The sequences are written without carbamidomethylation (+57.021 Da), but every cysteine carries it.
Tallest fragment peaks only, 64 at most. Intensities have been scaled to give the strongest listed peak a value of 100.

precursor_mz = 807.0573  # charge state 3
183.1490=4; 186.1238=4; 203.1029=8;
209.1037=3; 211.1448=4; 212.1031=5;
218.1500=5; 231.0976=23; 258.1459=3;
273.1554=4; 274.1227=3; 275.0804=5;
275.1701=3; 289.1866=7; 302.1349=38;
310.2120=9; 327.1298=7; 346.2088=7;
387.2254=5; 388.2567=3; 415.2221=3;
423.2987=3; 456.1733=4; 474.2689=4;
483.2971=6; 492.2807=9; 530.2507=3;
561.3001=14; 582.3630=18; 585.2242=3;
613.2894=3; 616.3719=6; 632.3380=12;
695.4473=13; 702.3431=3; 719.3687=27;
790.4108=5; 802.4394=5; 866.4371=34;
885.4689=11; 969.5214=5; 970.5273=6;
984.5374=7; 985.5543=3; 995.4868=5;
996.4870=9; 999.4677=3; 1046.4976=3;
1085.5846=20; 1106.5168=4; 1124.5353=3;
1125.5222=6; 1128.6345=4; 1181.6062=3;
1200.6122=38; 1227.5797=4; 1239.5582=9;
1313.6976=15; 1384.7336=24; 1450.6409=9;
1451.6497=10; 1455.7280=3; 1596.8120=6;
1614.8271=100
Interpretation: SGKPIVICNPNDEEFSASQAQK (high)
Molecular formula: C102H163N29O37S | Bond coverage: 15 of 21 | Organism: Verticillium dahliae | Neutral mass: 2418.150 Da
Fragment annotation: [(258.1459, "y2-NH3"), (273.1554, "b3"), (275.1701, "y2"), (310.2120, "internal PIV"), (327.1298, "internal PND"), (346.2088, "y3"), (423.2987, "internal PIVI"), (456.1733, "internal PNDE"), (474.2689, "y4"), (483.2971, "b5"), (561.3001, "y5"), (582.3630, "b6"), (632.3380, "y6"), (695.4473, "b7"), (702.3431, "y7-NH3"), (719.3687, "y7"), (866.4371, "y8"), (969.5214, "b9"), (995.4868, "y9"), (1106.5168, "y10-H2O"), (1124.5353, "y10"), (1239.5582, "y11"), (1450.6409, "y13"), (1451.6497, "y13 M+1")]

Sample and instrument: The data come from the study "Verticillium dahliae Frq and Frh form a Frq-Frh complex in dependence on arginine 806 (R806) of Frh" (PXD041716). The sample under study is from Verticillium dahliae JR2. Conditions of this sample: strain: JR2; material: mycelium; medium: simulated xylem medium; time: 2 days; extract: GFP pull-down eluate. Proteins were cut into peptides with trypsin. Acquisition was done on Q Exactive HF. Fragment peaks have been charge-reduced to 1+ wherever their charge could be determined.